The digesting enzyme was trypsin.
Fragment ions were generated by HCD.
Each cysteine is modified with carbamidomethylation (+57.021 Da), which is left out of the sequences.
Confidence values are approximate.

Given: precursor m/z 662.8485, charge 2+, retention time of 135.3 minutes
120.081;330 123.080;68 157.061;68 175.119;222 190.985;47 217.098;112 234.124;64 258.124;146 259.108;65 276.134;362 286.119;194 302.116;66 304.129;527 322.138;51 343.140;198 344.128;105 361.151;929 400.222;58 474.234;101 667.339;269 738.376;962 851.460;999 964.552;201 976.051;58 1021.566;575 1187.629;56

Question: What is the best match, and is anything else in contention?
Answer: [Acetyl]-NFGLIASYLER [probable]

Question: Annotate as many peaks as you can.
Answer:
  120.081 immonium F
  157.061 b1
  175.119 y1
  276.134 a2
  286.119 b2-H2O
  304.129 b2
  322.138 internal ASY
  343.140 b3-H2O
  361.151 b3
  400.222 y3-NH3
  474.234 b4
  667.339 y5
  738.376 y6
  851.460 y7
  964.552 y8
  1021.566 y9